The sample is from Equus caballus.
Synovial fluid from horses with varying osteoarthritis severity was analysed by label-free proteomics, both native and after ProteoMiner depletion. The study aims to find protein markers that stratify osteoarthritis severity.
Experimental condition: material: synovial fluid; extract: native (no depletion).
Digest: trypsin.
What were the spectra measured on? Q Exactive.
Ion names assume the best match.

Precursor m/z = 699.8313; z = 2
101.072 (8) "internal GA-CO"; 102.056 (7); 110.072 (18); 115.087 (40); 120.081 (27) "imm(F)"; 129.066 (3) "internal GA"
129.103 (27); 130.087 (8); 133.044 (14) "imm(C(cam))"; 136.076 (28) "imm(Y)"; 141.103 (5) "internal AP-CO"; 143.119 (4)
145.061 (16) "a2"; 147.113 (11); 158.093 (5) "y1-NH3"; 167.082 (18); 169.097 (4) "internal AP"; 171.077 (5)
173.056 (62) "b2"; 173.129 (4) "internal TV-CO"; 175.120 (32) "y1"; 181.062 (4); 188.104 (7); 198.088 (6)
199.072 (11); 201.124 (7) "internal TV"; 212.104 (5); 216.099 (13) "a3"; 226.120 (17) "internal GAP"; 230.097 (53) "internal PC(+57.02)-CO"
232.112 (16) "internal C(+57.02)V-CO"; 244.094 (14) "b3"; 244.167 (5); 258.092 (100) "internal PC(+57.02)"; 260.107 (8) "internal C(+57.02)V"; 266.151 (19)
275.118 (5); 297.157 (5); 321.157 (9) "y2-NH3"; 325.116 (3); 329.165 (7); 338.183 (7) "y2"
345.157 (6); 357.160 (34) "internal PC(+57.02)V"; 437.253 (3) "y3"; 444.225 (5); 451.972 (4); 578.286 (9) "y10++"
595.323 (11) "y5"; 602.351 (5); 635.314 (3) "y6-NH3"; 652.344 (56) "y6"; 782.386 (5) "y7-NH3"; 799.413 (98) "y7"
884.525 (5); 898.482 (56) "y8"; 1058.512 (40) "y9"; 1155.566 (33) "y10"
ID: DGAPC(+57.02)VFGGTVYR
How sure: 0.99
Modifications: carbamidomethylation on C5
Molecular formula: C61H91N17O19S
Matched intensity: 77%
Bonds covered: 10 of 12
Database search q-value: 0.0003
Source protein: CCN family member 2 (CCN2, F6X0K3)
Protein positions: 225-237
Neutral mass: 1397.648 Da
Residues whose order the peaks leave open: D1-G2, G9-T10